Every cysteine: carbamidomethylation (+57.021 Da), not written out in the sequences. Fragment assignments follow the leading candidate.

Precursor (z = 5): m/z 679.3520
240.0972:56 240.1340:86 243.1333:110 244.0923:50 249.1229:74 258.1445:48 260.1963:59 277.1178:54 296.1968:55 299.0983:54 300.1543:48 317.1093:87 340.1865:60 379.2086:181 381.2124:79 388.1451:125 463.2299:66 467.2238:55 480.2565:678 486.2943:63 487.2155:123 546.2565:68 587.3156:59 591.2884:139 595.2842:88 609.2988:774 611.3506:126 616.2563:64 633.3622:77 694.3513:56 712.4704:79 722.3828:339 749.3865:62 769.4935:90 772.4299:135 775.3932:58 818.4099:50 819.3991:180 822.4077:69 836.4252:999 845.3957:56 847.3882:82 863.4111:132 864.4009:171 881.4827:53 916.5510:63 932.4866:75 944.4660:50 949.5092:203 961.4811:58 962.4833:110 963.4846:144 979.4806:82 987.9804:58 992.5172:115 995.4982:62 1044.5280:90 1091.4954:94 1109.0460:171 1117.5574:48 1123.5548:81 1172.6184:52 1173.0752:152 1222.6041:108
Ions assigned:
mz,ion
379.2086,y3 +GFR
480.2565,y4 +T
609.2988,y5 +E
722.3828,y6 +I
836.4252,y7 +N
949.5092,y8 +I
317.1093,b3 +NSD
388.1451,b4 +A
487.2155,b5 +V
616.2563,b6 +E
845.3957,b8 +KT
1222.6041,b11 +YTI
944.4660,b17²⁺
987.9804,b18²⁺ +S
1044.5280,b19²⁺ +L
1109.0460,b20²⁺ +E
1173.0752,b21²⁺ +Q
463.2299,y4-NH3
591.2884,y5-H2O
818.4099,y7-H2O
819.3991,y7-NH3
932.4866,y8-NH3
299.0983,b3-H2O
1091.4954,b10-H2O
546.2565,b10-H2O²⁺
240.1340,internal-EK-H2O
243.1333,internal-LE
258.1445,internal-EK
300.1543,internal-AVE
467.2238,internal-HSLE
ID: NSDAVEKTYTIMGLVQHSLEQVINIETGFR
Certainty: confident
Formula: C148H238N40O49S | Error: +4.5 ppm | Share of listed intensity explained: 66% | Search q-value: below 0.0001 | Protein match: Methyl-accepting chemotaxis protein (VSAL_II0170, B6EQF2) | Protein's organism: Aliivibrio salmonicida

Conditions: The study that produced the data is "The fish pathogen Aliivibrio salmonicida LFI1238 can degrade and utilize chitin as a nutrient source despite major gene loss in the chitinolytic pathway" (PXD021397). The sample originates from Aliivibrio salmonicida LFI1238. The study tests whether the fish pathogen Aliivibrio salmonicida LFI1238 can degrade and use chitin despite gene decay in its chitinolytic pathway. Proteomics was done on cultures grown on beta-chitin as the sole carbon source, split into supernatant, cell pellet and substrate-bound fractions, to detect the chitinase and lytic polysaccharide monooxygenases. Experimental condition: strain: LFI1238; medium: minimal medium with 1% beta-chitin as sole carbon source; time: mid-exponential phase. The digest was prepared with trypsin. Setup: Q Exactive, HCD.